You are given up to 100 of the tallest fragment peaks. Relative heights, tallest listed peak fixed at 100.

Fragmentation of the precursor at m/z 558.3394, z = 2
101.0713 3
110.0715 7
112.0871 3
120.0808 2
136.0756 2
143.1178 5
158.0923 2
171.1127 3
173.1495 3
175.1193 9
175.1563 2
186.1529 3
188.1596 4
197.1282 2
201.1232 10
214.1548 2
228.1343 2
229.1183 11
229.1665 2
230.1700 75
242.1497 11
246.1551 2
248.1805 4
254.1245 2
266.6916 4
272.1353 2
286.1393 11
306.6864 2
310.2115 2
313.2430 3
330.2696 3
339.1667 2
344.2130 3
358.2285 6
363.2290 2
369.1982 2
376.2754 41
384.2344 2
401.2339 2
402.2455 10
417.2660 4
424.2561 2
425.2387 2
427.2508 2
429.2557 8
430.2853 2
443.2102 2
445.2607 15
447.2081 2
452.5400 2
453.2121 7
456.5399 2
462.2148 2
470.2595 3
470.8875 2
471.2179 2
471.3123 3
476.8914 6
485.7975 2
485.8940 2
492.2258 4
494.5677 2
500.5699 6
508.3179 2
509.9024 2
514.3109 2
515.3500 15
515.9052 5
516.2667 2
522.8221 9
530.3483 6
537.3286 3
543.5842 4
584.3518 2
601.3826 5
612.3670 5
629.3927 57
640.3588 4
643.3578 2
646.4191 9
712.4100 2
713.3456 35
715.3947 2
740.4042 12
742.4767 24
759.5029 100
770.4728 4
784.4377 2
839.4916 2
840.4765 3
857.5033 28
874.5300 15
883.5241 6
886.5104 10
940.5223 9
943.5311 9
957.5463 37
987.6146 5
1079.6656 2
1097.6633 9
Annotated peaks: 759.5029 is y4, 230.1700 is cleaved tag, 629.3927 is y3-NH3, 376.2754 is y1, 857.5033 is y5-NH3, 742.4767 is y4-NH3, 874.5300 is y5, 515.3500 is y2-NH3, 740.4042 is b7, 229.1183 is internal ID, 286.1393 is internal GID, 242.1497 is b3, 201.1232 is internal ID-CO, 522.8221 is y7(2+), 646.4191 is y3, 429.2557 is y5-NH3(2+), 143.1178 is internal GI-CO, 987.6146 is y6, 101.0713 is a2, 171.1127 is internal GI, 470.2595 is b5, 112.0871 is R-NH3 immonium, 514.3109 is y7-NH3(2+), 712.4100 is a7, 214.1548 is a3, 485.7975 is y6-NH3(2+), 384.2344 is internal INR, 228.1343 is internal IN, 339.1667 is b4-H2O
Peptide matches:
1. AGIDINRK[TMT6plex]	0.99
Elemental formula: C45[13C]4H87N14[15N]O14 | Error: -1.7 ppm | Share of listed intensity explained: 59% | Backbone bonds with an ion: 6 of 7 | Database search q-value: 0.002 | Source protein: Large ribosomal subunit protein bL20 (rplT, P66107) | Observed mass: 1114.664 Da | Residues whose order the peaks leave open: N6-R7

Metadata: Sample organism: Staphylococcus aureus. Experimental condition: tmt mix: ticagrelor doses and temperatures (2D thermal proteome profiling). Protein cleavage by trypsin. The instrument in this experiment was Q Exactive.